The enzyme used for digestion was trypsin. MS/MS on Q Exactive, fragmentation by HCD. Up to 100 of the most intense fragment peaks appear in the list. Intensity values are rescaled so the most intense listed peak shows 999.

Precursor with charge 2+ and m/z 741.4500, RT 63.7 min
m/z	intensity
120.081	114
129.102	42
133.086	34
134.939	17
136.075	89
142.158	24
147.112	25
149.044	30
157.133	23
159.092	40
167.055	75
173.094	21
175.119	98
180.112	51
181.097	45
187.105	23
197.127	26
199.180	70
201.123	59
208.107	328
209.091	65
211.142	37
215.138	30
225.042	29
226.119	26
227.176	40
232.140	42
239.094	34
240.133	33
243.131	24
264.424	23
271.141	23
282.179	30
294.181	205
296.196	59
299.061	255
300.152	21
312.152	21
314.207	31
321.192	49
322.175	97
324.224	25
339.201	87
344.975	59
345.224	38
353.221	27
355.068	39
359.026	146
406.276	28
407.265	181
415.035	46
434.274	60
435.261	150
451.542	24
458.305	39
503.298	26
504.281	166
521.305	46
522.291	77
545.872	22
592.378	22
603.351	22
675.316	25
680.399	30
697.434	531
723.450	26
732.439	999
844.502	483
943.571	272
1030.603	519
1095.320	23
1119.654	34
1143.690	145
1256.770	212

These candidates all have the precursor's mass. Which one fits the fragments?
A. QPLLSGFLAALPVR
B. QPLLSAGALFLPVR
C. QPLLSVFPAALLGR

C fits best. The b and y ions that match come to 7 for A, 7 for B and 12 for C.

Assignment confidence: very strong, 99%
Fragment ions:
120.081	immonium F
175.119	y1
187.105	int SV
199.180	int LL-CO
201.123	int LS
208.107	b2-H2O
209.091	b2-NH3
211.142	int PL
226.119	b2
227.176	int LL
232.140	y2
240.133	int PAA
296.196	int LLS-H2O
314.207	int LLS
321.192	b3-H2O
322.175	b3-NH3
339.201	b3
345.224	y3
353.221	int PAAL
434.274	b4-H2O
435.261	b4-NH3
458.305	y4
521.305	b5-H2O
522.291	b5-NH3
697.434	y7
732.439	p-H2O^2
844.502	y8
943.571	y9
1030.603	y10
1119.654	b11-H2O
1143.690	y11
1256.770	y12